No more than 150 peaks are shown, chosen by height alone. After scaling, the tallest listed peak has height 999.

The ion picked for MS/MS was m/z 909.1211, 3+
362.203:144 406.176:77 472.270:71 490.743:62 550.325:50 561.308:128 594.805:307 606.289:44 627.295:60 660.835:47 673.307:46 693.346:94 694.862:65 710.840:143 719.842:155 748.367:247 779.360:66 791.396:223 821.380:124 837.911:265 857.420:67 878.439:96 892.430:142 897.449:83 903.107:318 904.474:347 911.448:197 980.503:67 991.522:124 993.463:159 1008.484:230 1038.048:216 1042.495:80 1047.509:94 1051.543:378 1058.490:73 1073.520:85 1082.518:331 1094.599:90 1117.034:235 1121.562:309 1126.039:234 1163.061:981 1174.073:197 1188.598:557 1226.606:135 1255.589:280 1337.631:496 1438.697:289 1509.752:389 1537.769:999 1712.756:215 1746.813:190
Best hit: YADRLEPYITDTVHFINDSISQK
Assignment confidence: almost certain, 99%
Other possibilities: none
PTMs: none
Theoretical neutral mass: 2724.3395 Da
Bond coverage: 12 of 22
From protein: Adenylosuccinate synthetase, chloroplastic (PURA, Q96529)
Protein positions: 258-280
Organism: Arabidopsis thaliana
Residues whose order the peaks leave open: Y1-E6, P7-Y8, T10-D11, N17-D18, S21-K23
Matched peaks: 362.203: y3 | 594.805: y10^2 | 694.862: y12^2 | 710.840: b12-18^2 | 719.842: b12^2 | 748.367: b6 | 791.396: y7 | 837.911: b14^2 | 903.107: prec-18^3 | 904.474: y8 | 911.448: b15^2 | 980.503: y17-18^2 | 1008.484: b8 | 1051.543: y9 | 1073.520: b18-18^2 | 1082.518: b18^2 | 1117.034: b19-18^2 | 1121.562: b9 | 1126.039: b19^2 | 1174.073: b20-17^2 | 1188.598: y10 | 1337.631: b11 | 1438.697: b12 | 1509.752: a13 | 1537.769: b13

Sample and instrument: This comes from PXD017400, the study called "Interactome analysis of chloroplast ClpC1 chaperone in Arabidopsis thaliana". Sample species: Arabidopsis thaliana. Conditions of this sample: material: rosette leaf, StrepTactin affinity eluate. The protease used was trypsin. Analysis was carried out on Q Exactive.